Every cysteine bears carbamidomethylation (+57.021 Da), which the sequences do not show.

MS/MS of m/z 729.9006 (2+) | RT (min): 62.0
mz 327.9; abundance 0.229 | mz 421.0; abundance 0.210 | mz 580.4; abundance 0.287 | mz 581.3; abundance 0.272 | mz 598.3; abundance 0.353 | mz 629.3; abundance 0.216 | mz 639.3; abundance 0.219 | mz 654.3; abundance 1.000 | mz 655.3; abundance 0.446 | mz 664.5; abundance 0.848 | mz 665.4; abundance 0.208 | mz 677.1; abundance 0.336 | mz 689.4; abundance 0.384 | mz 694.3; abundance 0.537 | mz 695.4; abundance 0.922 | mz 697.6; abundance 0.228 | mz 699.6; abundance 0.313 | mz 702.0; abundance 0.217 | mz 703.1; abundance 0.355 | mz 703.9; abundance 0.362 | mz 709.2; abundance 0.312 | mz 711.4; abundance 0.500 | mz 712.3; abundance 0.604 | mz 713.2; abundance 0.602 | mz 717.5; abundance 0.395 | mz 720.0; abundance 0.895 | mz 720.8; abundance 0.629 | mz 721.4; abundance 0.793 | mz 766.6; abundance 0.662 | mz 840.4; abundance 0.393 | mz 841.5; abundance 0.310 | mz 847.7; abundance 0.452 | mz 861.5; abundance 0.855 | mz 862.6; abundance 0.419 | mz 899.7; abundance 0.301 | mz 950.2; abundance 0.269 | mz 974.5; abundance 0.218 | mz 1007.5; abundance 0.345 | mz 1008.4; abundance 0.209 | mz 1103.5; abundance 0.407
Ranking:
* ANAVELPQIAFTGK: 0.90
Precursor error: -0.8 ppm | Explained intensity: 30% | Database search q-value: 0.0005
Identified fragments:
580.4 b6-18
598.3 b6
694.3 y13^2
695.4 b7
720.8 precursor-18^2
861.5 y8
862.6 y8+i
974.5 y9
1007.5 b10
1008.4 b10+i
1103.5 y10

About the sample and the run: The sample was digested using trypsin. The method of fragmentation was CID. Expect fragment mass errors of up to 0.5 m/z.